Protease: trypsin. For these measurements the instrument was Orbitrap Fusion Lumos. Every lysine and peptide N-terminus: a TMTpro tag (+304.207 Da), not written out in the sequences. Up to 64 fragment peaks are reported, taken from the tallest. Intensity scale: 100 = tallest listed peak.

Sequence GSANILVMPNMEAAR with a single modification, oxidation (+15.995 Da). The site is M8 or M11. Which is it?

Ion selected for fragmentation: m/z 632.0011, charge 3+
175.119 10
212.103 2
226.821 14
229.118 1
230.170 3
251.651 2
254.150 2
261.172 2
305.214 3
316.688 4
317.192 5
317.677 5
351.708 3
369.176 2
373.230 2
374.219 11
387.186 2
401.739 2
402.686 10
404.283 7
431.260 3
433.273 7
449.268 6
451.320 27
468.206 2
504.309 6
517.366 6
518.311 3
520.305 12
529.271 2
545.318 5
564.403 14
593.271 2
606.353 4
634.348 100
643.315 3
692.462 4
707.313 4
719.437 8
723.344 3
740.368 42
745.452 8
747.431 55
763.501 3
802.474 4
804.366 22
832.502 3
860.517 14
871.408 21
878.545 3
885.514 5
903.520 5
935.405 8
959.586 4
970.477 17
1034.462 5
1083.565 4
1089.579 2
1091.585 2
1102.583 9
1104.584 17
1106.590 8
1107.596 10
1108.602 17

With the modification on M11 there is a fit to y7(2+) at 402.686, y6 at 707.313 and y7 at 804.366; with it on M8 there is not. So it is M11: GSANILVMPNM[Oxidation]EAAR.

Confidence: 0.99
Matched peaks: y1 at 175.119 | int PN at 212.103 | intact tag at 305.214 | y3 at 317.192 | y7(2+) at 402.686 | b2-H2O at 431.260 | b2 at 449.268 | y8(2+) at 468.206 | b3 at 520.305 | y5-CH4SO at 529.271 | y5 at 593.271 | a4 at 606.353 | b4 at 634.348 | y6-CH4SO at 643.315 | y6 at 707.313 | a5 at 719.437 | y7-CH4SO at 740.368 | b5 at 747.431 | y7 at 804.366 | b6 at 860.517 | y8-CH4SO at 871.408 | y8 at 935.405 | b7 at 959.586 | y9-CH4SO at 970.477 | y10-CH4SO at 1083.565
Probably mixed in: QAQIGTIDAQIK (3+, m/z 632.05): y1 at 451.320 | b2 at 504.309 | y2 at 564.403 | y3 at 692.462 | b4 at 745.452 | y4 at 763.501 | b5 at 802.474 | b6 at 903.520